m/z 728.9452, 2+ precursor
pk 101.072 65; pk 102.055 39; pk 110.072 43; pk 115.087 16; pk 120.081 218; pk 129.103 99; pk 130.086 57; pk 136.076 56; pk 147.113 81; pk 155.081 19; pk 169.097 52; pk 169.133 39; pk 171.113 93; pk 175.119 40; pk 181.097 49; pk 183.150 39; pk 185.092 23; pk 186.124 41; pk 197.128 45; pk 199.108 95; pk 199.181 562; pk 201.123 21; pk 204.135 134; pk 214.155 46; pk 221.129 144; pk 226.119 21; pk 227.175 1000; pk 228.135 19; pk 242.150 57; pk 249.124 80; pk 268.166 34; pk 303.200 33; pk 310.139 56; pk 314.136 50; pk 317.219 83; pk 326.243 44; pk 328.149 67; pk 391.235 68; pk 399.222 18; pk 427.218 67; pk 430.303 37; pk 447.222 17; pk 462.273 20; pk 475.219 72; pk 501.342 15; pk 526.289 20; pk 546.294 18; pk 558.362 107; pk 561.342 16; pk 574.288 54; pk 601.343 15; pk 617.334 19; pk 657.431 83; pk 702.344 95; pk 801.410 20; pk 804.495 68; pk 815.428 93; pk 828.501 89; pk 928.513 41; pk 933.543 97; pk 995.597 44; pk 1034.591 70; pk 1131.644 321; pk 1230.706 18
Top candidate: ILVPTQ(deam)FVGAIIGK (50%); or LLVPTQ(deam)FVGAIIGK (50%)
I/L variants: identical fragment masses.
Neutral mass: 1455.876 Da
Fragment matches for the leading candidate: F immonium 120.081, y1-H2O 129.103, y1-NH3 130.086, y1 147.113, VP-CO internal 169.133, IG internal 171.113, PT-H2O internal 181.097, y2-H2O 186.124, VP internal 197.128, PT internal 199.108, a2 199.181, y2 204.135, b2 227.175, VGA internal 228.135, GAI internal 242.150, PTQ(deam)-H2O internal 310.139, y3 317.219, b3 326.243, PTQ(deam) internal 328.149, VPTQ(deam) internal 427.218, y4 430.303, PTQ(deam)F internal 475.219, y5 501.342, y6 558.362, PTQ(deam)FV internal 574.288, y7 657.431, y8 804.495, y9 933.543, y10 1034.591, y11 1131.644, y12 1230.706

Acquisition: The material is from Homo sapiens. Protease: trypsin. Note that fragmentation was by HCD.